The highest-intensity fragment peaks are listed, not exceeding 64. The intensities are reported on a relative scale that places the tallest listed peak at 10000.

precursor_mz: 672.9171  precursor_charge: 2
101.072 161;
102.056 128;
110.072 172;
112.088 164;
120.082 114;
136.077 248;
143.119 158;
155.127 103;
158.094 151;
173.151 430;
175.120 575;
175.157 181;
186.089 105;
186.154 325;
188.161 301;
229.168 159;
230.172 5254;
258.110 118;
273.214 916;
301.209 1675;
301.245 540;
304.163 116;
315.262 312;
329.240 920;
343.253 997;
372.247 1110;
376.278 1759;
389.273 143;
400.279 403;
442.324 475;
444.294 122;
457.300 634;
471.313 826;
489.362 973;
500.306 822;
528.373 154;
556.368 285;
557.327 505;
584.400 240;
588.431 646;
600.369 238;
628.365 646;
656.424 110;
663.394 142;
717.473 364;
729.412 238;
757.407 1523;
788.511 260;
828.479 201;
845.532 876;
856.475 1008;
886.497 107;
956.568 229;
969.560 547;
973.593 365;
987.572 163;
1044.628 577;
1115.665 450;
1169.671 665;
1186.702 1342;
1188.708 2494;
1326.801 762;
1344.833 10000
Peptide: [+229.1629]-AAQGAEVLK[+229.1629]
Estimated confidence: high
Modified residues: a TMT 6/10/11-plex tag on the N-terminus and a TMT 6/10/11-plex tag on K9; Precursor mass error: +1.3 ppm; Matched intensity: 67%; Bond coverage: 8 of 8; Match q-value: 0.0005; Species: Cupriavidus necator; Observed mass: 1343.820 Da
Peak identities: 101.072 Imm-Q; 102.056 Imm-E; 230.172 intact tag; 258.110 internal GAE; 273.214 a1; 301.209 b1; 372.247 b2; 376.278 y1; 489.362 y2; 500.306 b3; 557.327 b4; 588.431 y3; 600.369 a5; 628.365 b5; 717.473 y4; 729.412 a6; 757.407 b6; 788.511 y5; 828.479 a7; 845.532 y6; 856.475 b7; 956.568 y7-NH3; 969.560 b8; 973.593 y7; 1044.628 y8; 1344.833 precursor

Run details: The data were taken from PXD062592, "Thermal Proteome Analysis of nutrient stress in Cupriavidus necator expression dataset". Material from Cupriavidus necator H16 was analysed. The sample: strain: H16; material: cells. The proteins were cleaved with trypsin. Spectra were acquired on Q Exactive. Where isotope peaks gave a fragment's charge, it was converted to its singly charged m/z.